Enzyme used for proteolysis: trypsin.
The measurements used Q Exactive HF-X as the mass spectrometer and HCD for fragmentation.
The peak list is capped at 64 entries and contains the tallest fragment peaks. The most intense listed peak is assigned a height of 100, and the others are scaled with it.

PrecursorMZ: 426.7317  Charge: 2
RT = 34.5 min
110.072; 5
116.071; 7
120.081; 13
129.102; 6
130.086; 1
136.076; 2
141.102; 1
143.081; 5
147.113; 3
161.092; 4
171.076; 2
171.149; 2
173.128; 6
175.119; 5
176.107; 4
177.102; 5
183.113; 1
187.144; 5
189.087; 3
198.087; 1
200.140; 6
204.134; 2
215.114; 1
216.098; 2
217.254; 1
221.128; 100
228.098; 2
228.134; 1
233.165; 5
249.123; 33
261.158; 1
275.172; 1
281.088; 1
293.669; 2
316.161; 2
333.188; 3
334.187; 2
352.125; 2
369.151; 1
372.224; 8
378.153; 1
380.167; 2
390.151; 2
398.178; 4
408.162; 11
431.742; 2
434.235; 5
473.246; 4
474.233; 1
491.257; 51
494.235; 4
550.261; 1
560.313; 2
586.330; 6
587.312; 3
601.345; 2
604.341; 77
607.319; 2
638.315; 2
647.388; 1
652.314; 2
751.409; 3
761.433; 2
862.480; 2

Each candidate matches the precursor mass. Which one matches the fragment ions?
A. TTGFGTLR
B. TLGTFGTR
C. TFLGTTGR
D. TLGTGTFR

Final answer: C, TFLGTTGR.

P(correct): 99%
Peaks accounted for: 120.081: Imm-F | 175.119: y1 | 215.114: y2-NH3 | 221.128: a2 | 233.165: internal FL-CO | 249.123: b2 | 261.158: internal FL | 293.669: y6-H2O^2 | 316.161: y3-NH3 | 333.188: y3 | 434.235: y4 | 473.246: y5-H2O | 474.233: y5-NH3 | 491.257: y5 | 586.330: y6-H2O | 587.312: y6-NH3 | 604.341: y6 | 751.409: y7
Probably mixed in: STNLTNFKPAGK, 3+, precursor 426.57. Ions: 147.113: y1 | 189.087: b2 | 204.134: y2 | 275.172: y3 | 372.224: y4 | 647.388: y6 | 761.433: y7 | 862.480: y8